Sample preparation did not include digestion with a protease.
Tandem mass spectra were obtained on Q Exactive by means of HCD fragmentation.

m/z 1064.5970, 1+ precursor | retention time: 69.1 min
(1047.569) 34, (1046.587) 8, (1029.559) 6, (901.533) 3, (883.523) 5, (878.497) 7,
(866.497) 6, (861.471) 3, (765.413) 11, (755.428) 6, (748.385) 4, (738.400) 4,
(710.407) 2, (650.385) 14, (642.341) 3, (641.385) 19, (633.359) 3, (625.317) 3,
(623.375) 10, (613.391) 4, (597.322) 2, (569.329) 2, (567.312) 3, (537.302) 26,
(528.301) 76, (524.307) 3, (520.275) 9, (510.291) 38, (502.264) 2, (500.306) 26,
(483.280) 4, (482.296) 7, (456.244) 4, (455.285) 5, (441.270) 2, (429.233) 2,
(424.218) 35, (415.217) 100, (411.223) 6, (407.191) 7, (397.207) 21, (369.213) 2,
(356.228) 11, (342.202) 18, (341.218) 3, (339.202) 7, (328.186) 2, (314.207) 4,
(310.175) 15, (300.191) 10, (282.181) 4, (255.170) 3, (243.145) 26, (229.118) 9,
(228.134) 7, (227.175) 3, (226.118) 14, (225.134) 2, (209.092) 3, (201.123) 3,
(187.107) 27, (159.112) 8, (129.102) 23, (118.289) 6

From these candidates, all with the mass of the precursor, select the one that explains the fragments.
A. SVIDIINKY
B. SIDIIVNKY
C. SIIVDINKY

Choice A (SVIDIINKY). For the b and y ions, the match counts are 13 for A, 7 for B and 9 for C.

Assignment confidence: high
Assigned peaks:
415.22	b4
528.30	b5
510.29	b5-H2O
424.22	y3
1047.57	precursor-NH3
187.11	b2
537.30	y4
243.15	int NK
500.31	a5
397.21	b4-H2O
641.39	b6
342.20	int IDI
310.18	y2
650.39	y5
765.41	y6
356.23	int INK
623.38	b6-H2O
300.19	b3
229.12	int ID
520.28	y4-NH3
159.11	a2
1046.59	precursor-H2O
878.50	y7
228.13	int IN
755.43	b7
866.50	b8-NH3
883.52	b8
455.29	int IDII
613.39	a6
748.39	y6-NH3
456.24	int DIIN
738.40	b7-NH3
227.18	int II
633.36	y5-NH3
341.22	int IIN
861.47	y7-NH3
201.12	int ID-CO
328.19	int VID
441.27	int VIDI